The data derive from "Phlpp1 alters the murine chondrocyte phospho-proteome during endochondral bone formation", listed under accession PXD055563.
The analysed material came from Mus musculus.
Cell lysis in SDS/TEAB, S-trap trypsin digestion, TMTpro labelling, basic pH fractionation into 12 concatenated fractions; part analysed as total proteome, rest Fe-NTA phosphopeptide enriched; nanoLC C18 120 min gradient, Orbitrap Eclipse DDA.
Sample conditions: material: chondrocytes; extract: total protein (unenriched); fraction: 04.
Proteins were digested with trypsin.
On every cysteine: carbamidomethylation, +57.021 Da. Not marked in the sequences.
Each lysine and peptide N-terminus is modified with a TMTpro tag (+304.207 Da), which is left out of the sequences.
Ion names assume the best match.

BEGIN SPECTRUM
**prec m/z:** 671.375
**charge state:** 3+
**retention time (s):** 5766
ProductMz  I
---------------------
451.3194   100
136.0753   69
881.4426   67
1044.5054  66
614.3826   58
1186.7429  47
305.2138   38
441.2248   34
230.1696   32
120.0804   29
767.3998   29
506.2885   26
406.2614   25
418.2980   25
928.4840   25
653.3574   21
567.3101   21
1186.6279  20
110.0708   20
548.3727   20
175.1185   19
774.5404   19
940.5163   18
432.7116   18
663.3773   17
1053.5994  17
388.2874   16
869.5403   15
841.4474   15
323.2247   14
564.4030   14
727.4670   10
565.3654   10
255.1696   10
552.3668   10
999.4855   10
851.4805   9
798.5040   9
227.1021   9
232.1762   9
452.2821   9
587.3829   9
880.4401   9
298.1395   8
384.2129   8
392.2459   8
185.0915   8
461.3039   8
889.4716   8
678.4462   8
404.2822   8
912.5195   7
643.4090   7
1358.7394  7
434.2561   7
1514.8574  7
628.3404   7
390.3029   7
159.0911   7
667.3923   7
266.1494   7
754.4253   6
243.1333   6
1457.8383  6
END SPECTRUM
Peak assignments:
- y1 +K, 451.3194
- y2 +Y, 614.3826
- y3 +I, 727.4670
- y4 +A, 798.5040
- y5 +A, 869.5403
- b1 +S, 392.2459
- b2 +N, 506.2885
- b3 +F, 653.3574
- b4 +N, 767.3998
- b5 +N, 881.4426
- b6 +Y, 1044.5054
- immonium F, 120.0804
- immonium Y, 136.0753
- tag ion, 305.2138
Rank 1: SNFNNYVAAIYK (confident)
PTMs: only the fixed ones | Calculated mass: 2011.1024 Da | Share of listed intensity explained: 45% | Backbone bonds with an ion: 11 of 11 | Protein match: Phospholipid phosphatase 2 (Plpp2, Q9DAX2) | Taxon: Mus musculus | Neutral mass: 2011.103 Da | Order not fixed by the main ion series: none